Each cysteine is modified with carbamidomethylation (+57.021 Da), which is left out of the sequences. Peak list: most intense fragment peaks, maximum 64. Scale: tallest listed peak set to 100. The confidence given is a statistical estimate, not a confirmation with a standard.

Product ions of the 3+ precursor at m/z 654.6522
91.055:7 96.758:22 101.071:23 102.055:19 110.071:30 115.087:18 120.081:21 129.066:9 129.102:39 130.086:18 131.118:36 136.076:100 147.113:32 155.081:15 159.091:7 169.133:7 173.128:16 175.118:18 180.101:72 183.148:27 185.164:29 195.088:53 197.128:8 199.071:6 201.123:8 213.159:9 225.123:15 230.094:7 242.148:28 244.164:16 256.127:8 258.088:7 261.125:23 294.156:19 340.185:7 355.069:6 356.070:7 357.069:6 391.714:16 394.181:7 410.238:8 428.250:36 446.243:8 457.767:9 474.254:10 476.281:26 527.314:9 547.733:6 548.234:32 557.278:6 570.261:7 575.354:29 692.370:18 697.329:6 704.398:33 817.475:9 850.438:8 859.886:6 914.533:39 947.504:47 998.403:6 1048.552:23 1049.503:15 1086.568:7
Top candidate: GHVFEESQTPGTPMFAVK
Match confidence: fairly high
Chemical formula: C88H132N22O27S | Intensity explained: 34% | Bonds covered: 8 of 17 | Precursor neutral mass: 1960.935 Da
Fragment annotation: [(147.113, "y1"), (692.370, "y6"), (850.438, "y8"), (947.504, "y9"), (474.254, "y9^2"), (1048.552, "y10"), (195.088, "b2"), (294.156, "b3"), (570.261, "b5"), (129.102, "y1-H2O"), (130.086, "y1-NH3"), (998.403, "b9-NH3"), (548.234, "b10-NH3^2"), (256.127, "internal TPG"), (101.071, "Q immonium"), (102.055, "E immonium"), (110.071, "H immonium"), (120.081, "F immonium")]
Probable co-eluting peptide: LQEAGHQIGDPLEVSTLR, 3+, precursor 655.01. Ions: y1 175.118, b2 242.148, y4 476.281, y5 575.354, y7 817.475, y8 914.533, b10 1049.503

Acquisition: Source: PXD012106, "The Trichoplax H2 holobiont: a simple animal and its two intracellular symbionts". The biological source of the sample is Trichoplax sp. H2. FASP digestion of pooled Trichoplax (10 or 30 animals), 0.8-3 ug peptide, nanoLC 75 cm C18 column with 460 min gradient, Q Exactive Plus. Sample details: material: whole animals. Digestion protease: trypsin. Which fragmentation method? HCD.